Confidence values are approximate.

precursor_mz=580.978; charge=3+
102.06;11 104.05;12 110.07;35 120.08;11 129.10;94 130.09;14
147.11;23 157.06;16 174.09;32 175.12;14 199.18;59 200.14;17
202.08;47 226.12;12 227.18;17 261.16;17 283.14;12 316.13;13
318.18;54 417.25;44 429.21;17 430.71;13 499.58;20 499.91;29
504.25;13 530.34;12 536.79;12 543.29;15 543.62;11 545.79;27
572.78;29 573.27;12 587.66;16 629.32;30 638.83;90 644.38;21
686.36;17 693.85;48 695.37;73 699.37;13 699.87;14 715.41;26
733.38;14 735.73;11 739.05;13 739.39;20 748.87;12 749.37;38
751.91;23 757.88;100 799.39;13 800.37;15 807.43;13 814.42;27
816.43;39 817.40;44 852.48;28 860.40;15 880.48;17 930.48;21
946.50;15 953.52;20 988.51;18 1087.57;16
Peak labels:
  175.12 y1 +R
  417.25 y3 +LE
  504.25 y8++
  572.78 y9++ +H
  629.32 y10++ +L
  693.85 y11++ +E
  757.88 y12++ +Q
  814.42 y13++ +L
  227.18 b2 +LL
  748.87 y12-H2O++
  749.37 y12-NH3++
  199.18 a2
  102.06 immonium E
  104.05 immonium M
  110.07 immonium H
Best match: LLQELHSTMDRLER
Certainty: 0.99
Calculated monoisotopic mass: 1739.8989 Da
Bonds covered: 8 of 13
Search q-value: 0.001
From protein: Phage shock protein B (DVU_2987, Q726W9)
Protein positions: 60-73
Species: Nitratidesulfovibrio vulgaris
Residues the ladder does not order: S7-R11, L12-E13
Further peaks fit a co-eluting peptide: NSNLMKEILGEHTHANIVGNK/4 at m/z 580.56, with y1 147.11, b2 202.08, y2 261.16, b3 316.13, y3 318.18, b4 429.21, y6 644.38, y7 715.41, y8 852.48, b8 930.48, y9 953.52

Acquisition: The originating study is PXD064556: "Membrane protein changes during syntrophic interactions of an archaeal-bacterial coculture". The study covers Nitratidesulfovibrio vulgaris str. Hildenborough and Methanococcus maripaludis S2. Sample details: material: whole cells; medium: CCMA medium, anaerobic, 37 °C; time: stationary phase. Proteolysis was carried out with trypsin. Precursors were fragmented using HCD; instrument: Orbitrap Exploris 480.